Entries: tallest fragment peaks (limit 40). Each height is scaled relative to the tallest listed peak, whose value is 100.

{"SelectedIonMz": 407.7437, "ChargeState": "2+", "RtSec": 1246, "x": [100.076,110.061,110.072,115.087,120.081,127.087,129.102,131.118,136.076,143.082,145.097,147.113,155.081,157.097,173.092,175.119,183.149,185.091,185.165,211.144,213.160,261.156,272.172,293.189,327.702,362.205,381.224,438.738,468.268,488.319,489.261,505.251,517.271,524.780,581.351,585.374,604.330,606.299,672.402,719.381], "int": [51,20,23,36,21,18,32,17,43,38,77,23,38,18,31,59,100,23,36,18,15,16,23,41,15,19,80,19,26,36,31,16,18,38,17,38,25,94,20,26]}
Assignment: AASPSLLR - 0.98
PTMs: none
Chemical formula: C35H63N11O11
Theoretical neutral mass: 813.4709 Da
Precursor error: +2.4 ppm
Cleavages seen: 4 of 7
Protein: Fibrocystin-L (CHLRE_07g340450v5, A0A2K3DKH4)
Location: 4894-4901
Taxon: Chlamydomonas reinhardtii
Observed mass: 813.473 Da
Labelled peaks:
y1+ +R: 175.119
y4+ +SLL: 488.319
y5+ +P: 585.374
y5++: 293.189
y6+ +S: 672.402
b2+ +AA: 143.082
y6-H2O++: 327.702
a2+: 115.087

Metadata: The sample originates from Chlamydomonas reinhardtii. Sample conditions: strain: 21gr (CC-1690, mt+); genotype: wild type; material: cilia. Proteolysis: trypsin. Run on Q Exactive HF, fragmented with HCD.